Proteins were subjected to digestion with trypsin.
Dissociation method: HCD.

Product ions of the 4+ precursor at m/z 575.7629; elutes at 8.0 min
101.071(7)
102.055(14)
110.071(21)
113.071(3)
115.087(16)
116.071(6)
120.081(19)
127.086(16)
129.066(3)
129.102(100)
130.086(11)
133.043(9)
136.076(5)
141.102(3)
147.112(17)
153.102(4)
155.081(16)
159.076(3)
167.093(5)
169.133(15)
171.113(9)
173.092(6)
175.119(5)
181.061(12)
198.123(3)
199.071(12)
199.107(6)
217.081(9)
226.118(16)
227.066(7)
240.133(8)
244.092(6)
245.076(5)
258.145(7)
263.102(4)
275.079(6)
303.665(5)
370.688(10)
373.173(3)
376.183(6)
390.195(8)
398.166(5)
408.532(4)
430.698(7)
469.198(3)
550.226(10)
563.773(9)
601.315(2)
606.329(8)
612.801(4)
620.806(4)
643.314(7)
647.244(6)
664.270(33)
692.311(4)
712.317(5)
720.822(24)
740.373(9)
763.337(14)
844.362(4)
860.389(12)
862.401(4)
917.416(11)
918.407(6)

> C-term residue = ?
K = lysine.

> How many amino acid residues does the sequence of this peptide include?
A total of 20 residues.

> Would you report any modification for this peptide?
Yes - acetylation on the N-terminus, carbamidomethylation on C12 and carbamidomethylation on C17.

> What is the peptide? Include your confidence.
[Acetyl]-KKGEDEDKGPPC[Carbamidomethyl]GPVNC[Carbamidomethyl]NEK
Reliability: 99%
Competing matches: none

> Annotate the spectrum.
102.055 (E immonium), 129.102 (y(1)-H2O), 130.086 (y(1)-NH3), 133.043 (C(cam) immonium), 141.102 (b(2)-H2O^2), 147.112 (y(1)), 171.113 (b(1)), 258.145 (y(2)-H2O), 373.173 (y(3)-NH3), 376.183 (b(10)^3), 390.195 (y(3)), 408.532 (b(11)^3), 430.698 (y(7)^2), 550.226 (y(4)), 563.773 (b(10)^2), 647.244 (y(5)-NH3), 664.270 (y(5)), 692.311 (b(12)^2), 712.317 (b(6)-NH3), 720.822 (b(13)^2), 763.337 (y(6)), 844.362 (b(7)), 860.389 (y(7)), 917.416 (y(8))

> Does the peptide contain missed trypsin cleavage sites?
It contains 3, located after K1, K2 and K8.

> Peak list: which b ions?
b1, b7, b10, b11, b12 and b13.

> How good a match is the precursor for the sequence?
Calculated m/z 575.7625 implies an error of +0.7 ppm.

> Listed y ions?
y1, y3, y4, y5, y6, y7 and y8.